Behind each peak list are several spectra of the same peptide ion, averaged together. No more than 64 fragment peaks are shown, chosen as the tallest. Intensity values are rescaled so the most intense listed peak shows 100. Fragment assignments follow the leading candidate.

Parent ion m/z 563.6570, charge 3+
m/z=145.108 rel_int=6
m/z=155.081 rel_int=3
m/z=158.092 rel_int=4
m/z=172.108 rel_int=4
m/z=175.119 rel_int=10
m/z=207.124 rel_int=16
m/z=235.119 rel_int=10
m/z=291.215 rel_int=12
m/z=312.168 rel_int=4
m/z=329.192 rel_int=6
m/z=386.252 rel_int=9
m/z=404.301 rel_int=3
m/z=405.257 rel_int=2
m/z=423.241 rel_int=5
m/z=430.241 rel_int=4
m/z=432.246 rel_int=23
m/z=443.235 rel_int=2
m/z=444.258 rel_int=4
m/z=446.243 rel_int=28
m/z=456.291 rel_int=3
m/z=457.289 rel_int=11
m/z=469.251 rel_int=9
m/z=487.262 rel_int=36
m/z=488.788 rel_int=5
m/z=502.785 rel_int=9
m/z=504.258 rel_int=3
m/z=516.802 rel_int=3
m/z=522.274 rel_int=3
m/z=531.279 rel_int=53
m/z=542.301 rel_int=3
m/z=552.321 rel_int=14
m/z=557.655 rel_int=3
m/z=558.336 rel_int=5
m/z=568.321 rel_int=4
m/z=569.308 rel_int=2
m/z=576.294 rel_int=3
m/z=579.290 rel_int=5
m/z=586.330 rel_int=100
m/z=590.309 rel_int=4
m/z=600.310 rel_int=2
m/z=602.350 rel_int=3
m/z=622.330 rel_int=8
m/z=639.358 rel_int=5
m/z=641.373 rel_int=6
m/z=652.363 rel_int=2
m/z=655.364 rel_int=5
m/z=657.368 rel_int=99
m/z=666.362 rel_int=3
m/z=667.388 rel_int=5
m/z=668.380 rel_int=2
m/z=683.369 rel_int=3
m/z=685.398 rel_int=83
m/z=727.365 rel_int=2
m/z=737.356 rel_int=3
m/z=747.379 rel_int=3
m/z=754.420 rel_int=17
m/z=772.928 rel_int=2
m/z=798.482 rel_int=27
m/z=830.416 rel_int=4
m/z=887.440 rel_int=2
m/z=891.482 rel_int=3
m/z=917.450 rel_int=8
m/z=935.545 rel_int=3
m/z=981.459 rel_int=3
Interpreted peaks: y1 (175.119); y3 (329.192); y4 (430.241); y5 (487.262); y7 (685.398); y8 (798.482); y9 (935.545); y10^2 (516.802); y13^2 (652.363); b2 (386.252); b3 (457.289); b4 (586.330); b5 (657.368); b6 (754.420); b7 (891.482); b7^2 (446.243); b8^2 (502.785); b9^2 (552.321); y1-17 (158.092); y3-17 (312.168); y5-18 (469.251); y7-18 (667.388); b4-18 (568.321); b4-17 (569.308); b5-18 (639.358); a4 (558.336); parent-18^3 (557.655); int(PG) (155.081); int(PH-28) (207.124); int(PH) (235.119); intact tag (145.108)
Top candidate: [+144.1021]-LQAEAPHIVVGTPGR
Probability correct: 99%
Modified residues: an iTRAQ 4-plex tag on the N-terminus | Elemental formula: C72[13C]3H125N22[15N]O21 | Calculated mass: 1687.9491 Da

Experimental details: The sample derives from Plasmodium falciparum. The method of fragmentation was HCD.